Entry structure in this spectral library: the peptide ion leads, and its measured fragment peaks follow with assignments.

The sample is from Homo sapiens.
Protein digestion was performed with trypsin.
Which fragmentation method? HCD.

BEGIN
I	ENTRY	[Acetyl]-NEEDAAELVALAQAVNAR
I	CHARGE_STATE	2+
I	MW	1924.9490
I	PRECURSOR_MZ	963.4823
102.055 ... 3 (imm E)
120.081 ... 2
147.112 ... 2
157.060 ... 16 (b(1))
165.620 ... 2
173.716 ... 2
175.119 ... 18 (y(1))
185.164 ... 2
187.106 ... 3
192.848 ... 2
205.081 ... 3
240.099 ... 2
241.081 ... 8 (internal EE-18)
243.133 ... 2 (internal EL)
246.156 ... 11 (y(2))
258.107 ... 2 (a(2))
259.092 ... 10 (internal EE)
269.076 ... 12 (b(2)-17)
272.124 ... 3 (internal AAE)
286.102 ... 31 (b(2))
288.715 ... 2
316.113 ... 4 (internal EDA)
324.115 ... 2
325.105 ... 3
326.140 ... 2
338.096 ... 3
343.171 ... 4 (y(3)-17)
356.109 ... 14 (internal EED-18)
357.108 ... 2
360.198 ... 24 (y(3))
369.137 ... 2
370.121 ... 2
374.119 ... 21 (internal EED)
380.106 ... 3
387.149 ... 7 (a(3))
398.119 ... 13 (b(3)-17)
415.144 ... 19 (b(3))
417.122 ... 4
426.275 ... 2
427.143 ... 8
444.294 ... 2
445.155 ... 4 (internal EEDA)
450.480 ... 2
459.266 ... 14 (y(4))
467.220 ... 2
496.136 ... 2
512.161 ... 13 (b(4)-18)
513.146 ... 7 (b(4)-17)
516.190 ... 3
530.172 ... 56 (b(4))
530.297 ... 21 (y(5))
555.313 ... 7
583.198 ... 17 (b(5)-18)
584.187 ... 9 (b(5)-17)
601.208 ... 100 (b(5))
641.332 ... 3 (y(6)-17)
654.235 ... 3 (b(6)-18)
658.362 ... 32 (y(6))
672.246 ... 58 (b(6))
729.399 ... 57 (y(7))
784.269 ... 3
801.287 ... 40 (b(7))
842.482 ... 42 (y(8))
846.394 ... 2
913.518 ... 89 (y(9))
914.363 ... 15 (b(8))
1001.411 ... 2
1012.590 ... 46 (y(10))
1013.405 ... 3
1013.465 ... 5
1125.668 ... 29 (y(11))
1254.473 ... 2
1254.710 ... 29 (y(12))
1325.740 ... 16 (y(13))
1511.800 ... 3 (y(15))
END
Confidence: 0.99